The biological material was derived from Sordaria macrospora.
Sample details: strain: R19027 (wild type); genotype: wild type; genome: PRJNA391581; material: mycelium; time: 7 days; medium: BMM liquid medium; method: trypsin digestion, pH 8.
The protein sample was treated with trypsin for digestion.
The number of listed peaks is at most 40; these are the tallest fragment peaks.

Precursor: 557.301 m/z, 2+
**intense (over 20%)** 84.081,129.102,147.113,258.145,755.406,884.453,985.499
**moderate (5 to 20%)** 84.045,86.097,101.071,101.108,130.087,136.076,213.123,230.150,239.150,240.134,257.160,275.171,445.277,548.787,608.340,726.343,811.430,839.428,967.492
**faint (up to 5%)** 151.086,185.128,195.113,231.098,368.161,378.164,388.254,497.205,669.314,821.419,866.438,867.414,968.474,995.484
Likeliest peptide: KTEFYGIQK (0.99)
Theoretical neutral mass: 1112.5866 Da | Bonds covered: 8 of 8 | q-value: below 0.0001
Fragment annotation: immonium K-17 (84.081); y1-18 (129.102); y8 (985.499); y7 (884.453); y2-17 (258.145); y6 (755.406); y1 (147.113); b7 (839.428); immonium L/I (86.097); y2 (275.171); y5 (608.340); y4 (445.277); y2-18 (257.160); b6 (726.343); b8 (967.492); y1-17 (130.087); precursor-17^2 (548.787); immonium Q (101.071); a1 (101.108); immonium E-18 (84.045); a7 (811.430); b2 (230.150); b2-17 (213.123); immonium Y (136.076); y8-17 (968.474); int. TE (231.098); b7-18 (821.419); y7-18 (866.438); y3 (388.254); y7-17 (867.414); int. TEF (378.164); int. FYG (368.161); int. EFYG (497.205)